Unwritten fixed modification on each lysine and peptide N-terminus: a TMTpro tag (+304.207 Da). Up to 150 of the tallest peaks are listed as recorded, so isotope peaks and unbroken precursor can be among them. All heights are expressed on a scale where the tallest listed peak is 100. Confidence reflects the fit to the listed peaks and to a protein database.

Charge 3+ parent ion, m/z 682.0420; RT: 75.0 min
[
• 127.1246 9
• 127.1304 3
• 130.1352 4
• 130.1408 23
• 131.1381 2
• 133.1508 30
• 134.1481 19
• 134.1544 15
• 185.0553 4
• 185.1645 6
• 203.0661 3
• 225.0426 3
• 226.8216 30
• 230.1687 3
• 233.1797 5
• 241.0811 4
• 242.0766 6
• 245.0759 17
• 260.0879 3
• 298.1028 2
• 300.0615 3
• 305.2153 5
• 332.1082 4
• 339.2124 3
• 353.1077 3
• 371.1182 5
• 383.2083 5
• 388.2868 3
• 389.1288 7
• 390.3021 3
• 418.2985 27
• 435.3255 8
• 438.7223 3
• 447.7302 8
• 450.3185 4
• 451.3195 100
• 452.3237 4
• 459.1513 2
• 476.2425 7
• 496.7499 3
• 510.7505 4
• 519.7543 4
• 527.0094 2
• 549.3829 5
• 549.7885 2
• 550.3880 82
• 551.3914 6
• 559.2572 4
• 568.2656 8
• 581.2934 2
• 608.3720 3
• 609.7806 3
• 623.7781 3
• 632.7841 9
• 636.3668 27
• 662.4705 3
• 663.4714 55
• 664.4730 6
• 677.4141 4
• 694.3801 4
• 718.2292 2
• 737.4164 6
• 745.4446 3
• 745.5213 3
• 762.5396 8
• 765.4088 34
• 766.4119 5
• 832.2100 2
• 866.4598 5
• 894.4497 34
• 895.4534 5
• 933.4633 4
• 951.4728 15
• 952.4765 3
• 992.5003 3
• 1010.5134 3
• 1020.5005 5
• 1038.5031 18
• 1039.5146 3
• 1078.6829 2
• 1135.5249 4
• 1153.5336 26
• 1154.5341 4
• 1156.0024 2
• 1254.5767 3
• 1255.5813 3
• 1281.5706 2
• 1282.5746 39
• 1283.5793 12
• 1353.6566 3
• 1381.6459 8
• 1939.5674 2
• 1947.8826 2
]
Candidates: {"IW(diox)EEGSDEVLVK": "90%"}
Formula: C79[13C]14H148N16[15N]4O30
Error: +1.0 ppm
Intensity explained: 79%
Cleavages seen: 11 of 11
Measured neutral mass: 2043.104 Da
Order not fixed by the main ion series: none
Explained peaks: 451.32 (y1), 550.39 (y2), 663.47 (y3), 762.54 (y4), 418.30 (b1), 636.37 (b2), 765.41 (b3), 894.45 (b4), 951.47 (b5), 1038.50 (b6), 1153.53 (b7), 1282.57 (b8), 1381.65 (b9), 933.46 (b5-H2O), 1020.50 (b6-H2O), 1135.52 (b7-H2O), 390.30 (a1), 608.37 (a2), 737.42 (a3), 866.46 (a4), 1010.51 (a6), 1254.58 (a8), 1353.66 (a9), 185.06 (internal SD-H2O), 203.07 (internal SD), 242.08 (internal GSD-H2O), 245.08 (internal DE), 260.09 (internal GSD), 332.11 (internal SDE), 389.13 (internal EGSD), 305.22 (whole tag), 127.12 (reporter), 127.13 (reporter), 130.14 (reporter), 130.14 (reporter), 131.14 (reporter), 133.15 (reporter), 134.15 (reporter), 134.15 (reporter), 452.32 (y1 iso1), 551.39 (y2 iso1), 664.47 (y3 iso1), 766.41 (b3 iso1), 895.45 (b4 iso1), 952.48 (b5 iso1), 1039.51 (b6 iso1), 1154.53 (b7 iso1), 1255.58 (a8 iso1), 1283.58 (b8 iso1)

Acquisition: Digestion was done with trypsin. The data come from Orbitrap Fusion Lumos.